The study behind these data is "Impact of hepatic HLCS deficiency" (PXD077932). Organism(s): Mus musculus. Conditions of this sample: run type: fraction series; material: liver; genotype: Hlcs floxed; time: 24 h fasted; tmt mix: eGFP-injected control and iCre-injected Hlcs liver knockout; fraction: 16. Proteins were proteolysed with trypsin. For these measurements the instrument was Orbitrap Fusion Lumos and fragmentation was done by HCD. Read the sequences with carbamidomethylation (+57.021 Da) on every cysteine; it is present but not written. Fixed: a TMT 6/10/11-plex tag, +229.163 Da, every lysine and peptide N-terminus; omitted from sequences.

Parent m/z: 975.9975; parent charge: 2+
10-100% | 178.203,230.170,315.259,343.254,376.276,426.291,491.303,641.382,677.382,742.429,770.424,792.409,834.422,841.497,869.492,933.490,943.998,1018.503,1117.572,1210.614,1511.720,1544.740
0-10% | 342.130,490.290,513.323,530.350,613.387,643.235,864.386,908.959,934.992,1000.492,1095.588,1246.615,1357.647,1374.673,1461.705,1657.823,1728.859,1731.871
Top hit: LM(ox)SQEVPEDWDK
Estimated confidence: 0.99
Modifications: oxidation on M2
Monoisotopic mass: 1949.9810 Da
Intensity explained: 87%
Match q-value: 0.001
Organism: Mus musculus
Specificity: one end was not made by the enzyme
Order taken from the database: P7-E8
Fragment ions: 376.276 (y1); 491.303 (y2); 677.382 (y3); 792.409 (y4); 1018.503 (y6); 1117.572 (y7); 1246.615 (y8); 1374.673 (y9); 1461.705 (y10); 343.254 (b1); 490.290 (b2); 834.422 (b5); 933.490 (b6); 1000.492 (y6-H2O); 1357.647 (y9-NH3); 1544.740 (y11-CH4SO); 426.291 (b2-CH4SO); 513.323 (b3-CH4SO); 641.382 (b4-CH4SO); 770.424 (b5-CH4SO); 869.492 (b6-CH4SO); 1095.588 (b8-CH4SO); 1210.614 (b9-CH4SO); 1511.720 (b11-CH4SO); 315.259 (a1); 943.998 (p-CH4SO++); 342.130 (int(PED)); 643.235 (int(PEDWD)); 230.170 (whole tag)